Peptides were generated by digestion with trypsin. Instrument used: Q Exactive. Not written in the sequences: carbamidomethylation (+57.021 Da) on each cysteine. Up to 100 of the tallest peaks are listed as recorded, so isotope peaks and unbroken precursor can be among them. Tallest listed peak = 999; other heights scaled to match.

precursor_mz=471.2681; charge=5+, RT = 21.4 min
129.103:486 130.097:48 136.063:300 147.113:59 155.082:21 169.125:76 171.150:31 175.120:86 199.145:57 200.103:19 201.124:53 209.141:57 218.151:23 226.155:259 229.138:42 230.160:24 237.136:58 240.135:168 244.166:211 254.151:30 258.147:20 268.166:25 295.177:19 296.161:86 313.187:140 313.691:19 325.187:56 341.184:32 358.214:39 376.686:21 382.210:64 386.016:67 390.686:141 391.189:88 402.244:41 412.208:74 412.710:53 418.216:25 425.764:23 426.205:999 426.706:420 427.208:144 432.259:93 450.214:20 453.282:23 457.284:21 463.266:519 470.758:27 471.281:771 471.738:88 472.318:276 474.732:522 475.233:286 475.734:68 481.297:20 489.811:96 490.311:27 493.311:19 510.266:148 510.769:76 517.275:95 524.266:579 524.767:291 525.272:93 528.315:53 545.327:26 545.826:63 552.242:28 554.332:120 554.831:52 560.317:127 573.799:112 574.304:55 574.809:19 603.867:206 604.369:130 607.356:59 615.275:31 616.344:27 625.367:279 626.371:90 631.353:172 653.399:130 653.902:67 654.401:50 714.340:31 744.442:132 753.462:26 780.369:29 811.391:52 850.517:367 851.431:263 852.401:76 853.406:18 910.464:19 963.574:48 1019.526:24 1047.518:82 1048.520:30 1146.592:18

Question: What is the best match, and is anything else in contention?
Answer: HVEREEAPVVVEKPKPAVNPK, 99%

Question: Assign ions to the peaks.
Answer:
- y(1)-H2O, 129.103
- y(1), 147.113
- int(VV-CO), 171.150
- int(VV), 199.145
- a(2), 209.141
- y(2)-H2O, 226.155
- b(2), 237.136
- int(EK-H2O), 240.135
- y(2), 244.166
- int(EK), 258.147
- int(APV), 268.166
- y(6)++, 313.187
- y(6)++ isotope, 313.691
- y(3)-NH3, 341.184
- y(3), 358.214
- int(PAVN), 382.210
- b(6)++, 390.686
- b(6)++ isotope, 391.189
- y(8)++, 425.764
- b(7)++, 426.205
- b(7)++ isotope, 426.706
- b(7)++ 2nd isotope, 427.208
- y(4), 457.284
- b(8)++, 474.732
- b(8)++ isotope, 475.233
- b(8)++ 2nd isotope, 475.734
- y(9)-NH3++, 481.297
- y(9)++, 489.811
- y(9)++ isotope, 490.311
- int(PKPAV), 493.311
- b(9)++, 524.266
- b(9)++ isotope, 524.767
- b(9)++ 2nd isotope, 525.272
- y(5), 528.315
- y(10)-H2O++, 545.327
- y(10)++, 554.332
- y(10)++ isotope, 554.831
- b(10)++, 573.799
- b(10)++ isotope, 574.304
- b(10)++ 2nd isotope, 574.809
- y(11)++, 603.867
- y(11)++ isotope, 604.369
- int(PKPAVN), 607.356
- y(6), 625.367
- y(6) isotope, 626.371
- y(12)++, 653.399
- y(12)++ isotope, 653.902
- y(12)++ 2nd isotope, 654.401
- y(7), 753.462
- b(6), 780.369
- y(8), 850.517
- a(9), 1019.526
- b(9), 1047.518
- b(9) isotope, 1048.520
- b(10), 1146.592

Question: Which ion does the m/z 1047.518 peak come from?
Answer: m/z 1047.518 is identified as b(9), representing the first 9 residues (HVEREEAPV), charge 1+.

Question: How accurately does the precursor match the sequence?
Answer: Taking 471.2665 as the calculated m/z, the error equals +3.4 ppm.